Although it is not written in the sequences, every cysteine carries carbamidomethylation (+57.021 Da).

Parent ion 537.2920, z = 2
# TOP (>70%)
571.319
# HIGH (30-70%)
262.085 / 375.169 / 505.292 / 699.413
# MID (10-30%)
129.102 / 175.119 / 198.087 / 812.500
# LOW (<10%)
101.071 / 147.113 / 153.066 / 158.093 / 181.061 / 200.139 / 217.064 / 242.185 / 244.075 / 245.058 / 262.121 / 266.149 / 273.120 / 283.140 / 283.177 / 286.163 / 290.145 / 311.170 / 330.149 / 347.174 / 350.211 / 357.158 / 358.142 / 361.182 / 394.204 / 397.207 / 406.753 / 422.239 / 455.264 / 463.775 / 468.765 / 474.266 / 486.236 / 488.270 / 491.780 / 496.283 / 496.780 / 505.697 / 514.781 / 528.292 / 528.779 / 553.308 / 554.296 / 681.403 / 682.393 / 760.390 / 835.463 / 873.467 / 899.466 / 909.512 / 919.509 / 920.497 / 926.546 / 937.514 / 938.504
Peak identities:
175.12: y1 +R
290.15: y2 +D
361.18: y3 +A
474.27: y4 +L
571.32: y5 +P
286.16: y5 2+
699.41: y6 +K
350.21: y6 2+
812.50: y7 +I
406.75: y7 2+
926.55: y8 +N
463.78: y8 2+
262.09: b2 +M(ox)N
375.17: b3 +I
899.47: b8
158.09: y1-NH3
273.12: y2-NH3
553.31: y5-H2O
554.30: y5-NH3
681.40: y6-H2O
682.39: y6-NH3
909.51: y8-NH3
455.26: y8-NH3 2+
198.09: b2-CH4SO
244.08: b2-H2O
245.06: b2-NH3
311.17: b3-CH4SO
357.16: b3-H2O
358.14: b3-NH3
486.24: b4-NH3
835.46: b8-CH4SO
347.17: a3
505.29: precursor-CH4SO 2+
528.29: precursor-H2O 2+
528.78: precursor-NH3 2+
242.19: int IK
397.21: int PLAD
Likeliest peptide: M(ox)NIKPLADR [99%]
Chemical formula: C45H80N14O14S; Theoretical neutral mass: 1072.5699 Da; Precursor error: -0.4 ppm; Intensity explained: 82%; Backbone bonds with an ion: 8 of 8; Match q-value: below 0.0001; Observed mass: 1072.569 Da; Stretches of unproven order: none

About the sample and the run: Digestion: trypsin. Instrument and fragmentation method: Orbitrap Exploris 480, HCD.